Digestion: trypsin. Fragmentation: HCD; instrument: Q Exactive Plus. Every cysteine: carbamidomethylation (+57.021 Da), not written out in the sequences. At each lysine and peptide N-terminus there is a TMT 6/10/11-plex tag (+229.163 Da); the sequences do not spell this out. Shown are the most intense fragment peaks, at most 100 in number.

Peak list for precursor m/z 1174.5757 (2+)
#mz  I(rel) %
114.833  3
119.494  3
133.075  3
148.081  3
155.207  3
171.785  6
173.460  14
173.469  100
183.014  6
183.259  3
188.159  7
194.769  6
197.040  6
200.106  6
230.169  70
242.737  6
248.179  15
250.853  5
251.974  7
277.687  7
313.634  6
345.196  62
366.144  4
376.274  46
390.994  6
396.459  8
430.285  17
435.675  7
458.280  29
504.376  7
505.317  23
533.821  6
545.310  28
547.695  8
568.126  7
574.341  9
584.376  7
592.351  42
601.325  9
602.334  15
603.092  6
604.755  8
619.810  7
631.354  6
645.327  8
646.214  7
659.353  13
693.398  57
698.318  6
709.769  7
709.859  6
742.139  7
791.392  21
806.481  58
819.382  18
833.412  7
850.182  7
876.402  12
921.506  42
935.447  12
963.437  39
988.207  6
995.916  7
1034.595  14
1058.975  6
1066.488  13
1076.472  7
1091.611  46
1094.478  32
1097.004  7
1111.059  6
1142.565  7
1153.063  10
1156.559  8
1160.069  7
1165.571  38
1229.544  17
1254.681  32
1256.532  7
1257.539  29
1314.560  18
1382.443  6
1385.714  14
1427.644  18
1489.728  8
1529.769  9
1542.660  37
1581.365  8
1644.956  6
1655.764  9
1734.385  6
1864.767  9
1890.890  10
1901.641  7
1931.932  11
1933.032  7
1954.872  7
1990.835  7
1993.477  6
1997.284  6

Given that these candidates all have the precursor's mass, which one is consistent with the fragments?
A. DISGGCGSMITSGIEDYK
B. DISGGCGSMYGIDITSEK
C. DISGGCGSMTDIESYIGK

B: DISGGCGSMYGIDITSEK. Matched b and y ions per candidate: 14 for A, 26 for B and 14 for C.

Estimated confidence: very strong
Ion assignments: whole tag 230.17 | b1 345.20 | y1 376.27 | a2 430.29 | b2 458.28 | y2 505.32 | b3 545.31 | y3-18 574.34 | y3 592.35 | b4 602.33 | b5 659.35 | y4 693.40 | a6 791.39 | y5 806.48 | b6 819.38 | b7 876.40 | y6 921.51 | a8 935.45 | b8 963.44 | y7 1034.60 | a9 1066.49 | b9-18 1076.47 | y8 1091.61 | b9 1094.48 | precursor-18^2 1165.57 | a10 1229.54 | y9 1254.68 | b10 1257.54 | b11 1314.56 | y10 1385.71 | b12 1427.64 | y12 1529.77 | b13 1542.66 | b14 1655.76 | y16 1890.89 | b17-18 1954.87